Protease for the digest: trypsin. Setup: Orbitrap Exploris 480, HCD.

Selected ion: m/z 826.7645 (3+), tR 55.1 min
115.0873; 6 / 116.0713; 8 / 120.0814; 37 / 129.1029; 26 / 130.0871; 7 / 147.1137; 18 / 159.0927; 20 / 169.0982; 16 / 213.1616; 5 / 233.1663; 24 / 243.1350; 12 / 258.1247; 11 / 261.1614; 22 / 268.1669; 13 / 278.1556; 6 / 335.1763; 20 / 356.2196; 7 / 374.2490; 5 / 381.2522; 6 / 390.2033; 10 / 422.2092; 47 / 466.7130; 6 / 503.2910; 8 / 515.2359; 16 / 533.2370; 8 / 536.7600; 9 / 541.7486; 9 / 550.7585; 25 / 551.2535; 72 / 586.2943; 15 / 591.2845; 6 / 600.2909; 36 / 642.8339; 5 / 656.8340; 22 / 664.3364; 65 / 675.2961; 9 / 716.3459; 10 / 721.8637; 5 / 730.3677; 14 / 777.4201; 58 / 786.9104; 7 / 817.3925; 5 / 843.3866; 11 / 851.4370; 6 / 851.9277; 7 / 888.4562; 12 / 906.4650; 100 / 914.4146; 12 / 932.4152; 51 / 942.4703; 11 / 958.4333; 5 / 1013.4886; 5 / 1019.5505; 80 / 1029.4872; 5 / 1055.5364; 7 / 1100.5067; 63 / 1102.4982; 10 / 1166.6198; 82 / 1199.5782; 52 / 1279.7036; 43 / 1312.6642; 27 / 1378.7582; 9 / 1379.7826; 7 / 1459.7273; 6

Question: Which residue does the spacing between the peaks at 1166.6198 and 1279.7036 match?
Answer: Subtraction gives 113.0838, which matches the residue mass of leucine or isoleucine (L/I) (113.0841).

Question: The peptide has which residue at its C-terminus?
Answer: That is lysine (K).

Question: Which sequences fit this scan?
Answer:
1) AWKGSGETDPAVLFLELLESGMK, probability 0.99

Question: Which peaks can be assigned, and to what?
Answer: 120.0814 (immonium F), 129.1029 (y1-H2O), 130.0871 (y1-NH3), 147.1137 (y1), 159.0927 (immonium W), 169.0982 (int(PA)), 213.1616 (int(VL)), 233.1663 (int(LF-CO)), 243.1350 (int(LE)), 258.1247 (b2), 261.1614 (int(LF)), 268.1669 (int(PAV)), 278.1556 (y2), 335.1763 (y3), 356.2196 (int(LEL)), 374.2490 (int(LFL)), 381.2522 (int(PAVL)), 390.2033 (int(FLE)), 422.2092 (y4), 466.7130 (b9++), 503.2910 (int(LFLE)), 515.2359 (b10++), 533.2370 (y5-H2O), 541.7486 (b11-H2O++), 550.7585 (b11++), 551.2535 (y5), 591.2845 (b12-H2O++), 600.2909 (b12++), 656.8340 (b13++), 664.3364 (y6), 716.3459 (b7), 730.3677 (b14++), 777.4201 (y7), 786.9104 (b15++), 817.3925 (b8), 851.4370 (b16++), 888.4562 (y8-H2O), 906.4650 (y8), 932.4152 (b9), 1019.5505 (y9), 1100.5067 (b11), 1166.6198 (y10), 1199.5782 (b12), 1279.7036 (y11), 1312.6642 (b13), 1459.7273 (b14)

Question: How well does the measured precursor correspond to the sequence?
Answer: Theoretical m/z = 826.7577, thus error = +8.2 ppm.

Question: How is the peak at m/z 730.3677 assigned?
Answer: m/z 730.3677: b14++, the first 14 residues (AWKGSGETDPAVLF), charge 2+.

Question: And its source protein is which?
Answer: Alanine--tRNA ligase (alaS, A0A4P6HHZ8, Solidesulfovibrio carbinolicus), residues 437 to 459.